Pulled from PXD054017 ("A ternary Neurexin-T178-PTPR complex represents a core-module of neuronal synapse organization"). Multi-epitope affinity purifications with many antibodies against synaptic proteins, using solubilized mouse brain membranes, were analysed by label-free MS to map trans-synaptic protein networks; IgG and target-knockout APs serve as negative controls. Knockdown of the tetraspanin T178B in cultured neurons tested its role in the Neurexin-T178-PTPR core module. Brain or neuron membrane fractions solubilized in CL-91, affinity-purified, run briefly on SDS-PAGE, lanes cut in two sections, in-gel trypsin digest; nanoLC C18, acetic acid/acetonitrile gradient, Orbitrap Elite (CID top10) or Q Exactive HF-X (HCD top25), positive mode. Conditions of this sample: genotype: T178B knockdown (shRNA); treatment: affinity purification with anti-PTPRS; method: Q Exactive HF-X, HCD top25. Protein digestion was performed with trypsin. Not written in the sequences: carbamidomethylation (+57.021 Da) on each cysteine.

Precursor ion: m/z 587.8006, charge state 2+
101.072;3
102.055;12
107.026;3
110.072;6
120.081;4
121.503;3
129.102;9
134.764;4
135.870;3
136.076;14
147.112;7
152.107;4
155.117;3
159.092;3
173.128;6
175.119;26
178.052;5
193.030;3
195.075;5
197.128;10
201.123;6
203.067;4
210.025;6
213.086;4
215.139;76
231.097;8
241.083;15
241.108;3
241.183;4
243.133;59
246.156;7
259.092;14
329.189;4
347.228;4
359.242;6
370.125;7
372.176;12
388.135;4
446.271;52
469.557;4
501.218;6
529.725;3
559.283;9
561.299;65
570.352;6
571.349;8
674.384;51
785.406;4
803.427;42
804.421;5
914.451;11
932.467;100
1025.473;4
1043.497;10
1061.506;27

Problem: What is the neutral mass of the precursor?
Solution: 1173.587 Da, the result of (m/z minus 1.00728) times 2.

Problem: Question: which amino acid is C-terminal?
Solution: Arginine, R.

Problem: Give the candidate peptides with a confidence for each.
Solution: LEEEIDSLAR (confidence 99%)

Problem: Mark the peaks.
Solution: 932.47 is y8+, 215.14 is a2+, 561.30 is y5+, 243.13 is b2+, 446.27 is y4+, 674.38 is y6+, 803.43 is y7+, 1061.51 is y9+, 175.12 is y1+, 241.08 is int. EE-H2O, 259.09 is int. EE, 372.18 is b3+, 102.06 is imm(E), 914.45 is y8-H2O+, 1043.50 is y9-H2O+, 231.10 is int. EE-CO, 246.16 is y2+, 370.13 is int. EEE-H2O, 201.12 is int. SL, 501.22 is b4+, 359.24 is y3+, 173.13 is int. SL-CO, 388.14 is int. EEE, 203.07 is int. DS

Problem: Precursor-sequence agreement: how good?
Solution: Expected m/z 587.8011; deviation -0.9 ppm.

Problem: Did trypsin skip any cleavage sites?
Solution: Zero.